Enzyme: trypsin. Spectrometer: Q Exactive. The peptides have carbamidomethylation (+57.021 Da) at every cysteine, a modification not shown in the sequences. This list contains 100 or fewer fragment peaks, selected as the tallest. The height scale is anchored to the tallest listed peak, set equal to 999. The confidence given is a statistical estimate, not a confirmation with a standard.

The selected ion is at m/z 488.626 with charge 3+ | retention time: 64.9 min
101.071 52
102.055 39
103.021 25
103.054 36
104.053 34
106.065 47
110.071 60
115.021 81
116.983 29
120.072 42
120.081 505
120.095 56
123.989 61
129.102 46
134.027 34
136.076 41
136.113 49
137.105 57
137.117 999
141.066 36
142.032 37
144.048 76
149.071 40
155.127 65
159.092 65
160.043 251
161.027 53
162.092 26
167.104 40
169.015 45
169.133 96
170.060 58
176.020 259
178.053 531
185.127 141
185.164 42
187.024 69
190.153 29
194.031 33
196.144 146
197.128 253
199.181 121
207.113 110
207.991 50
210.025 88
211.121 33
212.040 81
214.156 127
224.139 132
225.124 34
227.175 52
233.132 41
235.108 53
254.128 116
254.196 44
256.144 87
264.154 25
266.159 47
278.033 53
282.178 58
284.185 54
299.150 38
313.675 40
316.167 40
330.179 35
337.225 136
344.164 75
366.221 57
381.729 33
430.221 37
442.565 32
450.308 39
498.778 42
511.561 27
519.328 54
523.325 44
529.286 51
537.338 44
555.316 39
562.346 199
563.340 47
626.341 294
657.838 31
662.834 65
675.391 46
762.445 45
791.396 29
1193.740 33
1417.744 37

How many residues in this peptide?
12 residues long.

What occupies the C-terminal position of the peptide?
Lysine [K].

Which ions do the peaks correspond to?
y1+ +K(+8.01) (155.127), y3+ +M(+15.99)Q (430.221), y4+ +V (529.286), y5+ +P (626.341), y5++ (313.675), y6+ +K(+8.01) (762.445), y6++ (381.729), y8++ +SF (498.778), y9++ +L (555.316), y1-H2O+ (137.117), y2-NH3+ (266.159), y3-CH4SO+ (366.221), y5-CH4SO+ (562.346), y9-CH4SO++ (523.325), b2-H2O+ (224.139), b2-NH3+ (225.124), b3-H2O+ (337.225), b4-H2O+ (450.308), b5-H2O+ (537.338), a1+ (101.071), a2+ (214.156), internal PVM(+15.99) (344.164), M immonium (104.053), F immonium (120.081)

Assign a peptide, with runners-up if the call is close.
  QLLLSFK(+8.01)PVM(+15.99)QK(+8.01) (near certain, 99%)

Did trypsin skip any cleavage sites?
None.

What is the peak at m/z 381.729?
The signal at m/z 381.729 corresponds to y6++, namely the last 6 residues (KPVMQK), charge 2+.